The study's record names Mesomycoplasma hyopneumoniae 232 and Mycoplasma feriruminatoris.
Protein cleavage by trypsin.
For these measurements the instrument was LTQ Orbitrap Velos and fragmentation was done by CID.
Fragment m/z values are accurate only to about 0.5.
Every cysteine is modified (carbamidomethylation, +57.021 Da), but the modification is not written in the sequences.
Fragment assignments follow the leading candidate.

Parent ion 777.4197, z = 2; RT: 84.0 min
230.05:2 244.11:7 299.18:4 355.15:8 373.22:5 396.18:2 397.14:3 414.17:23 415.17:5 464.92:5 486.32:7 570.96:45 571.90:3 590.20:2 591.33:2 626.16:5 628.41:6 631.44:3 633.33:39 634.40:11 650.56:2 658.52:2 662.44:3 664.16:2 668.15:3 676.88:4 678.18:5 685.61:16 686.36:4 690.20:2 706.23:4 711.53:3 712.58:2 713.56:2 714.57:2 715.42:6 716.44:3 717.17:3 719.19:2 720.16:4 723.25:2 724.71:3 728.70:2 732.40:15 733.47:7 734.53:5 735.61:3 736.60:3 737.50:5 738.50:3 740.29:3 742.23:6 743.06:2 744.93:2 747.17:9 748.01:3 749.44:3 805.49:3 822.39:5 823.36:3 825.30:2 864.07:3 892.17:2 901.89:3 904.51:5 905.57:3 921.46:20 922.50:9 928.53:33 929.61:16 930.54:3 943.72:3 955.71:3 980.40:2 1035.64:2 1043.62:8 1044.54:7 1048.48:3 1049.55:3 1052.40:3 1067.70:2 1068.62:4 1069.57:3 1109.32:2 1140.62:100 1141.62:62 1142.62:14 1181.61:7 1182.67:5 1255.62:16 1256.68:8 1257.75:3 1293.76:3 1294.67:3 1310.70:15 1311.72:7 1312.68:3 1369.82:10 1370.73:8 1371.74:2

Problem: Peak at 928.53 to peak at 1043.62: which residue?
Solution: The residue matching the gap of 115.09 is aspartate (D), residue mass 115.03.

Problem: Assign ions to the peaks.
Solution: 244.11: y2+, 299.18: b3+, 355.15: y3-H2O+, 373.22: y3+, 396.18: b4-H2O+, 397.14: b4-NH3+, 414.17: b4+, 415.17: b4+ M+1, 486.32: y4+, 570.96: y10++, 633.33: y5+, 634.40: y5+ M+1, 685.61: y12++, 706.23: b7-NH3+, 715.42: y6-NH3+, 716.44: y6-NH3+ M+1, 723.25: b7+, 732.40: y6+, 733.47: y6+ M+1, 822.39: b8+, 823.36: b8+ M+1, 904.51: b9-NH3+, 905.57: b9-NH3+ M+1, 921.46: b9+, 922.50: b9+ M+1, 928.53: y8+, 929.61: y8+ M+1, 1043.62: y9+, 1068.62: b10+, 1069.57: b10+ M+1, 1140.62: y10+, 1141.62: y10+ M+1, 1181.61: b11+, 1182.67: b11+ M+1, 1255.62: y11+, 1256.68: y11+ M+1, 1310.70: b12+, 1311.72: b12+ M+1, 1369.82: y12+, 1370.73: y12+ M+1

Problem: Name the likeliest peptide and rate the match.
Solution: AINDPDPVVFLEPK (near certain)